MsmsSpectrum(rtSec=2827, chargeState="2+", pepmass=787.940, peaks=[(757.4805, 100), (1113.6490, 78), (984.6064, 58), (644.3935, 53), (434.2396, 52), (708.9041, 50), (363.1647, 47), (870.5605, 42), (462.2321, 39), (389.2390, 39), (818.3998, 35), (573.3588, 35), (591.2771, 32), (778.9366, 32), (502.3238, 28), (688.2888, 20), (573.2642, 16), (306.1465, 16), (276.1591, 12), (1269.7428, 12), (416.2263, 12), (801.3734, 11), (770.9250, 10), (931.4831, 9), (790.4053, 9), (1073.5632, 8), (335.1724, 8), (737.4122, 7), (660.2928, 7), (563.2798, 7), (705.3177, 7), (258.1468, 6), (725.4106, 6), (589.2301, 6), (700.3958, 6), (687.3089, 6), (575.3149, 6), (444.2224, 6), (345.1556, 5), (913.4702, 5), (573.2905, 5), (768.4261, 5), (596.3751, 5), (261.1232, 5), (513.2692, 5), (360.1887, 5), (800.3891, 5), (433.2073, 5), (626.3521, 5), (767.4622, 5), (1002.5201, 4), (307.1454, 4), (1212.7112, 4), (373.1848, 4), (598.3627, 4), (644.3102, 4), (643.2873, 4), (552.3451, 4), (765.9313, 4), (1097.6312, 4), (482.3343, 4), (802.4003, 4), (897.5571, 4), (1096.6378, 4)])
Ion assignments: 258.1468 y2-H2O+; 276.1591 y2+; 306.1465 b3+; 335.1724 a4+; 345.1556 b4-H2O+; 363.1647 b4+; 389.2390 y3+; 433.2073 internal FGVE; 434.2396 a5+; 444.2224 b5-H2O+; 462.2321 b5+; 502.3238 y4+; 563.2798 a6+; 573.2642 b6-H2O+; 573.3588 y5+; 591.2771 b6+; 644.3935 y6+; 687.3089 b7-H2O+; 688.2888 b7-NH3+; 700.3958 y13-NH3++; 705.3177 b7+; 708.9041 y13++; 737.4122 y14++; 757.4805 y7+; 778.9366 parent-H2O++; 790.4053 a8+; 800.3891 b8-H2O+; 801.3734 b8-NH3+; 818.3998 b8+; 870.5605 y8+; 913.4702 b9-H2O+; 931.4831 b9+; 984.6064 y9+; 1002.5201 b10+; 1073.5632 b11+; 1096.6378 y10-NH3+; 1113.6490 y10+; 1212.7112 y11+; 1269.7428 y12+
Best hit: TGFGVENILAAIIEK, probability 99%
Molecular formula: C72H119N17O22
Share of listed intensity explained: 87%
Bond coverage: 13 of 14
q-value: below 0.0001
Measured neutral mass: 1573.865 Da

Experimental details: Sample organism: Flavobacterium sp. F52. Experimental condition: strain: DSM2064 (UW101); material: whole cells; medium: minimal A medium with xyloglucan. Protease used: trypsin. MS instrument: Orbitrap Fusion.